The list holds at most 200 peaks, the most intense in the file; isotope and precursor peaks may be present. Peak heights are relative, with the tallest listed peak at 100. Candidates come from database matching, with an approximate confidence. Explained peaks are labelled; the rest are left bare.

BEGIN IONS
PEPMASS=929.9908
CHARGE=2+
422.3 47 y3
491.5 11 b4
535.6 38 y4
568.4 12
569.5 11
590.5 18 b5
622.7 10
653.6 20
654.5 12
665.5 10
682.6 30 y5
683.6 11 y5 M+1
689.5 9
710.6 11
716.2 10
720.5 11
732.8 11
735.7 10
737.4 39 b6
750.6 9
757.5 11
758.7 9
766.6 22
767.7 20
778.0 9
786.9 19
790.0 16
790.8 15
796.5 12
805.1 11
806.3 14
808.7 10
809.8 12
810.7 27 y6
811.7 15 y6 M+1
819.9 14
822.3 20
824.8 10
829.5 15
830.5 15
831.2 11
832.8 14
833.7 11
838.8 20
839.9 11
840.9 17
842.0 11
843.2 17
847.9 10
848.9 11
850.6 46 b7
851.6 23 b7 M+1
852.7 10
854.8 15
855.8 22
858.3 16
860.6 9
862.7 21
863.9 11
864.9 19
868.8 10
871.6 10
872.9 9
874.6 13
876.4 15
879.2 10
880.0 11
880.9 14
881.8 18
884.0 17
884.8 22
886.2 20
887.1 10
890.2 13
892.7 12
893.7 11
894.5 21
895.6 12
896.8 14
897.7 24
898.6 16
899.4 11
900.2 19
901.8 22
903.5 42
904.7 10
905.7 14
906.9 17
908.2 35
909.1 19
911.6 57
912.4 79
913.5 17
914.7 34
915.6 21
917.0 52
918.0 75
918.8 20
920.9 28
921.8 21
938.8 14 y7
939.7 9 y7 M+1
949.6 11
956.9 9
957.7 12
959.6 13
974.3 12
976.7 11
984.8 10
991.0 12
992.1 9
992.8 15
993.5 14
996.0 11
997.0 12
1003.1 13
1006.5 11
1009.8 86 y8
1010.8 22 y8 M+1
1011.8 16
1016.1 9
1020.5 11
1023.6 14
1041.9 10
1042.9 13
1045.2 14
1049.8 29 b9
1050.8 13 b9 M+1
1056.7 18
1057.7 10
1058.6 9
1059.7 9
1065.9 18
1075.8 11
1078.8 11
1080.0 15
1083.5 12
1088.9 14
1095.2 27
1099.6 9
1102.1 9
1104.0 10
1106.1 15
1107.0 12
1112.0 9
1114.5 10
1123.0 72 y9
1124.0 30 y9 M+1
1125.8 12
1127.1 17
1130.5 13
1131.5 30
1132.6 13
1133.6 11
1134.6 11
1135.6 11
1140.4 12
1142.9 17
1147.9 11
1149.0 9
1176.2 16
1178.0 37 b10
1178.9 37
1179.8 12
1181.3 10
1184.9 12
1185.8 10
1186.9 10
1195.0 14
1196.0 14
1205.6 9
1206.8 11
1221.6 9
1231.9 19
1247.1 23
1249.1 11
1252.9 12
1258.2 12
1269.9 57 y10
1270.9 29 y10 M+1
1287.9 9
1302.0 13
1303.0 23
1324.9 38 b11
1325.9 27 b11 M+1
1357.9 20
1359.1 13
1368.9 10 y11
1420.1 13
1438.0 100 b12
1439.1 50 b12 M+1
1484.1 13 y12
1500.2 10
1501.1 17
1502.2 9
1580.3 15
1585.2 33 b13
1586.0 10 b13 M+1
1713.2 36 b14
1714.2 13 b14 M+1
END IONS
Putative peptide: DFIDVFIAQQFLFQK (confident)
Mods: none; Formula: C91H131N19O23; Mass error: +0.3 ppm; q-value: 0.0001; Neutral mass: 1857.967 Da; Stretches of unproven order: D1-I3

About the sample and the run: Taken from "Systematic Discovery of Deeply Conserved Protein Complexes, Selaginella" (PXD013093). The sample analysed here came from Selaginella moellendorffii. Sample details: run type: fraction series; material: green tissue; extract: native protein extract, size exclusion chromatography; fraction: SEC fraction 20. Enzymatic digestion was performed using trypsin. These spectra were measured on Orbitrap Fusion Lumos. The fragment scans are low resolution (about ±0.5 m/z).